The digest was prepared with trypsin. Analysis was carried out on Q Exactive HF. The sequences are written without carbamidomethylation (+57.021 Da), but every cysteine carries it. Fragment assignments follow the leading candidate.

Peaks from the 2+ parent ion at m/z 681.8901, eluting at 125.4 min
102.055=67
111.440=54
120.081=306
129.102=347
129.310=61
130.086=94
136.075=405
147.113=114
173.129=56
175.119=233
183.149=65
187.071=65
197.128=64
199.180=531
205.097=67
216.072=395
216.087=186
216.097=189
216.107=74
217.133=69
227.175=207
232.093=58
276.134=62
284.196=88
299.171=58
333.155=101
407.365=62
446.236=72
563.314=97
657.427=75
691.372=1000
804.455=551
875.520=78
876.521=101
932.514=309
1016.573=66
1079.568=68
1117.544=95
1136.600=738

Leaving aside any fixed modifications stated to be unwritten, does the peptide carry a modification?
No, none.

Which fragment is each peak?
y1 +R (175.119), y5 (563.314), y7 +GA (691.372), y8 +I (804.455), y9 +Q (932.514), y11 +GF (1136.600), b2 +LI (227.175), b3 +G (284.196), a2 (199.180), int GF (205.097), int GAS (216.097), int FQ (276.134), int QIG (299.171), int GFQ (333.155), int IGFQ (446.236), imm. F (120.081)

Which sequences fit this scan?
  LIGFQIGASTISR: 0.99

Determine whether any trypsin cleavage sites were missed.
There are none.

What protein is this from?
Glycosyl transferase, family 9 (NAMH_1718, B9L6W0, Nautilia profundicola), residues 198 to 210.